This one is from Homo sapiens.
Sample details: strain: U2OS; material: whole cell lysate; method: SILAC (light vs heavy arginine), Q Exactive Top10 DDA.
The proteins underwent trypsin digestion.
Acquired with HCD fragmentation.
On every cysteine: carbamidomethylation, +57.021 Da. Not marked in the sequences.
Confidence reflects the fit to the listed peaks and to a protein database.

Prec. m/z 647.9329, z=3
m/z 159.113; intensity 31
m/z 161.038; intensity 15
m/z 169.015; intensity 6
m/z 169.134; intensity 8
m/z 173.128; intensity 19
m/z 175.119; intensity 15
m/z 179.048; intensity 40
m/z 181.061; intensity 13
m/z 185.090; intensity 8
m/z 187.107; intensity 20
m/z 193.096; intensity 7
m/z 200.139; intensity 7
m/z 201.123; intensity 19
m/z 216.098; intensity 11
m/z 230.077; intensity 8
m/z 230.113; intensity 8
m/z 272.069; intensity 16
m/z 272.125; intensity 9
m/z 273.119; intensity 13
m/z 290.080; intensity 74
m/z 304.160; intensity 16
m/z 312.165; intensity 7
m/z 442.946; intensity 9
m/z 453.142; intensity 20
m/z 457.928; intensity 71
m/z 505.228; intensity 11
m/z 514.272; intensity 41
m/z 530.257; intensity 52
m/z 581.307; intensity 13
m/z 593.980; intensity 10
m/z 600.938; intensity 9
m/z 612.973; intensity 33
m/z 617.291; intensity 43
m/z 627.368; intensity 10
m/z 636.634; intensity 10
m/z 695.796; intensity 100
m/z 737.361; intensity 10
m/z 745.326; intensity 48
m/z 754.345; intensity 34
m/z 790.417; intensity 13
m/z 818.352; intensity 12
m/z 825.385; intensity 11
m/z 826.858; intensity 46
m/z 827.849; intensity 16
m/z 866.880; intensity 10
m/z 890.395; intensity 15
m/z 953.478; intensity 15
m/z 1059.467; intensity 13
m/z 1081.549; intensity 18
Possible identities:
1. CQ(deam)YVGNCSFAHSPEER 0.99
PTMs: deamidation on Q2
Theoretical neutral mass: 1940.7781 Da
Explained intensity: 47%
Measured neutral mass: 1940.777 Da
What each peak is: 175.119 [y1] | 185.090 [int. SP] | 272.069 [b2-H2O] | 290.080 [b2] | 304.160 [y2] | 453.142 [b3] | 530.257 [y4] | 617.291 [y5] | 695.796 [y12++] | 745.326 [y13++] | 754.345 [y6] | 818.352 [y14-NH3++] | 825.385 [y7] | 826.858 [y14++]